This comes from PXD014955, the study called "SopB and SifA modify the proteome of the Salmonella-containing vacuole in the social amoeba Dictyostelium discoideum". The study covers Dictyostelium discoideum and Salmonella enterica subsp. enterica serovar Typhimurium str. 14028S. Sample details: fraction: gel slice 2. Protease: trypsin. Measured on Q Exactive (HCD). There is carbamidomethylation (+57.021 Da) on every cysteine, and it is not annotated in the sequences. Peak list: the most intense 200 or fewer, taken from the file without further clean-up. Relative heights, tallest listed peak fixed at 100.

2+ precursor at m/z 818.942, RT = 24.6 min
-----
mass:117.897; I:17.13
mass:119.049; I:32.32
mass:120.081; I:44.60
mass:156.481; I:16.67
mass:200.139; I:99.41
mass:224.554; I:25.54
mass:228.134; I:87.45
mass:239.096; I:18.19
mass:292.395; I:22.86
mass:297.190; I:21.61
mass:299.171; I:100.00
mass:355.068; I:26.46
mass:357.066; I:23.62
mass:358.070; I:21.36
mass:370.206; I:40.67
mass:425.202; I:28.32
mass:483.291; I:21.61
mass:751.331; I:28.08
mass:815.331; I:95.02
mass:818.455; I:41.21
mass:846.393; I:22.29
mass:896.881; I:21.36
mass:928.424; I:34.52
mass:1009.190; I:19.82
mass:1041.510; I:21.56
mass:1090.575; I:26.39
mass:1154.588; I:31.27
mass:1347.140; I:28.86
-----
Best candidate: NLAAILLLGWM[Oxidation]YDK (confidence 0.99)
Backbone bonds with an ion: 8 of 13; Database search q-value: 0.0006; Protein match: Multifunctional protein pyr1-3 (pyr1-3, P20054); Organism: Dictyostelium discoideum; Neutral mass: 1635.869 Da
Annotation: 200.14 -> a2 | 228.13 -> b2 | 299.17 -> b3 | 370.21 -> b4 | 425.20 -> y3 | 483.29 -> b5 | 815.33 -> y6 | 928.42 -> y7 | 1041.51 -> y8 | 1154.59 -> y9